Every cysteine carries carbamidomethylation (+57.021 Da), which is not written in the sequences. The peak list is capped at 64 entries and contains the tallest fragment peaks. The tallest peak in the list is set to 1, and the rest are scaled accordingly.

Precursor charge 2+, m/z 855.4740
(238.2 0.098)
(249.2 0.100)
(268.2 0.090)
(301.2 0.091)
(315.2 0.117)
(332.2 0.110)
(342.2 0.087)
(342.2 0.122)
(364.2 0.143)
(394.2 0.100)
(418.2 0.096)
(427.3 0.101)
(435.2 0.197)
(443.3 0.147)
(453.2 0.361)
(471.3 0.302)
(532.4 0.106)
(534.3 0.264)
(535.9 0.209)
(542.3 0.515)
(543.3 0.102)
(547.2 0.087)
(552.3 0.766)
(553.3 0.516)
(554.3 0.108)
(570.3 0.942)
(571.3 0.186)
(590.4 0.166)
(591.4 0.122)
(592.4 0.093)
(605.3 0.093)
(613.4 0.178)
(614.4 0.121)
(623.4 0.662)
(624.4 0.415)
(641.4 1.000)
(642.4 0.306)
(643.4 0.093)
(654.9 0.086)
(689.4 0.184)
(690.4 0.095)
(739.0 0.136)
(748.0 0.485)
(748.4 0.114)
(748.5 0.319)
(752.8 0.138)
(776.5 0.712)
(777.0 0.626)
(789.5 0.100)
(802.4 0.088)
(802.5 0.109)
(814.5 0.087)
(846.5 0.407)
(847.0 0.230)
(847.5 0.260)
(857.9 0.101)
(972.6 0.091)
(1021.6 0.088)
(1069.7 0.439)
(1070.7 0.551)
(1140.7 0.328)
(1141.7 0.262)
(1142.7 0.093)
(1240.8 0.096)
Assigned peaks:
ion	m/z
y5	590.4
y6	689.4
y7	802.5
y9	972.6
y10	1069.7
y11	1140.7
y15++	748.0
y16++	776.5
b6	471.3
b7	570.3
b8	641.4
b12	1021.6
b6-H2O	453.2
b7-H2O	552.3
b8-H2O	623.4
a5	342.2
a6	443.3
a7	542.3
a8	613.4
p-H2O++	846.5
b7 13C	571.3
b8 13C	642.4
y6 13C	690.4
y11 13C	1141.7
Matches:
#1 ASGPGTVAPGLIVNSELK: 99%
PTMs: none | Formula: C75H128N20O25 | Monoisotopic mass: 1708.9359 Da | Precursor mass error: -1.5 ppm | Intensity explained: 57% | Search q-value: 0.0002 | Protein's organism: Saccharomyces cerevisiae | Termini: one end was not made by the enzyme | Order not shown by the fragments: A1-S2, P4-T6, G10-L11, N14-K18

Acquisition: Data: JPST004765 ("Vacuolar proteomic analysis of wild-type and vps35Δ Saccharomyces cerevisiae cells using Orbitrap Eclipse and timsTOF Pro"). The sample comes from Saccharomyces cerevisiae. Sample conditions: strain: BY4741; material: isolated vacuoles; genotype: wild type; time: stationary phase. The enzyme used for digestion was trypsin. Expect fragment mass errors of up to 0.5 m/z.